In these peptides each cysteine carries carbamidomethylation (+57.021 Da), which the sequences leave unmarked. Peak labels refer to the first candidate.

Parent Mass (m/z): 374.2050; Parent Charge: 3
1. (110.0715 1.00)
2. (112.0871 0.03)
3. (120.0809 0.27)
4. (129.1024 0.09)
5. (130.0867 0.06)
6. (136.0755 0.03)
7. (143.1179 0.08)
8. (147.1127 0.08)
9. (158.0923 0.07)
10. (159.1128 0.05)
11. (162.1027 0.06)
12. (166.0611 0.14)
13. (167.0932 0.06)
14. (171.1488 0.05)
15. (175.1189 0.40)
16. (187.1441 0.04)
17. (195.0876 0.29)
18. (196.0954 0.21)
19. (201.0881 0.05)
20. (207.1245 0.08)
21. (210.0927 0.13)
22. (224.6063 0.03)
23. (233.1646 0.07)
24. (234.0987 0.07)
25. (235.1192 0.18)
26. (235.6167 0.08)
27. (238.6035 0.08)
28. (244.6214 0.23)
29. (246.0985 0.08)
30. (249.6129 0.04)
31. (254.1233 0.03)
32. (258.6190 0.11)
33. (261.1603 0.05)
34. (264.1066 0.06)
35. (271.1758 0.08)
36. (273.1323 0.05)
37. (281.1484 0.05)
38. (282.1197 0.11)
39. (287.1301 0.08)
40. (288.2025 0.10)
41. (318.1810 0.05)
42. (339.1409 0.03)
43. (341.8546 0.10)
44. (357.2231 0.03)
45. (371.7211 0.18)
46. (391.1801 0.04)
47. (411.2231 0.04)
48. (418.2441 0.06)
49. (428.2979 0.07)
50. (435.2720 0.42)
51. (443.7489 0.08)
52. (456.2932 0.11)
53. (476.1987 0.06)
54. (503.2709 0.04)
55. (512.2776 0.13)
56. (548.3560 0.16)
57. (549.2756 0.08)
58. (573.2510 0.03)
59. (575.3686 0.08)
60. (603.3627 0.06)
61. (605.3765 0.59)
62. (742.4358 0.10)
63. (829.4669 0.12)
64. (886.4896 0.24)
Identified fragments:
- y1 +R, 175.1189
- y2 +L, 288.2025
- y3 +F, 435.2720
- y4 +L, 548.3560
- y5 +G, 605.3765
- y6 +H, 742.4358
- y6(2+), 371.7211
- y7 +S, 829.4669
- y8 +G, 886.4896
- y8(2+), 443.7489
- y9(2+) +H, 512.2776
- y9(3+), 341.8546
- b2 +PH, 235.1192
- b5(2+) +GSH, 258.6190
- b6 +G, 573.2510
- b6(2+), 287.1301
- y1-NH3, 158.0923
- y2-NH3, 271.1758
- y3-NH3, 418.2441
- y9-H2O(2+), 503.2709
- b5-H2O(2+), 249.6129
- a2, 207.1245
- int. HG-CO, 167.0932
- int. HG, 195.0876
- int. LF-CO, 233.1646
- int. LF, 261.1603
- int. HGS-H2O, 264.1066
- int. HGS, 282.1197
- int. GLF, 318.1810
- int. GSHG, 339.1409
- imm H, 110.0715
- imm R-NH3, 112.0871
- imm F, 120.0809
Proposed sequence: PHGSHGLFLR (99%)
PTMs: none; Share of listed intensity explained: 70%; Bond coverage: 9 of 9; From protein: GPI-anchor transamidase component GPAA1 (GPAA1, O43292); Residues: 302-311; Taxon: Homo sapiens; Measured neutral mass: 1119.593 Da

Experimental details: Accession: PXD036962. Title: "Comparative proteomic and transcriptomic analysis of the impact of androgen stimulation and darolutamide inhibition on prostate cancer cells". Sample source (organism): Homo sapiens. Protein digestion was performed with trypsin. Tandem mass spectra were obtained on Q Exactive Plus by means of HCD fragmentation.